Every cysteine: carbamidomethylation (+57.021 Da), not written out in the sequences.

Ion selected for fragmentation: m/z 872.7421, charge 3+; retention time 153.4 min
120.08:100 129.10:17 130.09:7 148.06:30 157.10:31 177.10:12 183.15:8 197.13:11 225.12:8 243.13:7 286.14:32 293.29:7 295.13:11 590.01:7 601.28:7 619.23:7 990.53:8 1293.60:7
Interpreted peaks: y1 +E 148.06 | y2 +F 295.13 | b2 +GV 157.10 | b3 +E 286.14 | a2 129.10 | internal-EI-H2O 225.12 | internal-EI 243.13 | F immonium 120.08
Call: GVEIEGPLSAETNWEIAHMISGFE
ID confidence: 0.60
Other candidates: something else, 0.40

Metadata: The biological source of the sample is Felis catus. Resource study building a PeptideAtlas of the domestic cat proteome from immortalized feline cell lines, several tissues and serum using DDA proteomics. Tissues come from a single healthy cat, acquired as technical replicate runs; the aim is identification coverage, not comparison between groups. Proteins were digested with trypsin. Peptides were fragmented with HCD and the spectra were recorded on Q Exactive HF.